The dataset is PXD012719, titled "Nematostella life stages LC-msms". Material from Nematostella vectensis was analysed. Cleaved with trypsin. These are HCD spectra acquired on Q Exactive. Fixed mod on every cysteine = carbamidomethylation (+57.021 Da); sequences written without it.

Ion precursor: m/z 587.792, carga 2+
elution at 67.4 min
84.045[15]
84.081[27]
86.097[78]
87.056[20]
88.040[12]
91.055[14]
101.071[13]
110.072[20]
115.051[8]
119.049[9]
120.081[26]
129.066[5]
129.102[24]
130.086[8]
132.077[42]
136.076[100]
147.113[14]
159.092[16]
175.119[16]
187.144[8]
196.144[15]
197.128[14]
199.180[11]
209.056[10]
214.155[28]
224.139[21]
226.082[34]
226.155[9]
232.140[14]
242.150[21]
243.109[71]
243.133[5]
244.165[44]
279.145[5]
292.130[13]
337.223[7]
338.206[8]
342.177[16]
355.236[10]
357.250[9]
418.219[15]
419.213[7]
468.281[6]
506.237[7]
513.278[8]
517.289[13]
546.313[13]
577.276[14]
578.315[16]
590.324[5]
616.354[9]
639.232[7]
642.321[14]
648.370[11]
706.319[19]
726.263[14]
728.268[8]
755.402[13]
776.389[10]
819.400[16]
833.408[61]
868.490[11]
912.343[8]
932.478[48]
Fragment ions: {"175.119": "y1", "232.140": "y2", "418.219": "y3", "517.289": "y4", "616.354": "y5", "776.389": "y6", "833.408": "y7", "932.478": "y8", "243.109": "b2", "342.177": "b3", "226.082": "b2-NH3", "87.056": "a1", "84.045": "imm(Q-NH3)", "101.071": "imm(Q)", "159.092": "imm(W)"}
Putative peptide: NQVGCVVWGR
Probability correct: 99%
Chemical formula: C50H79N17O14S | Matched intensity: 31% | Source protein: Tudor domain-containing protein (NEMVEDRAFT_v1g248415, A7T0X8) | Protein positions: 292-301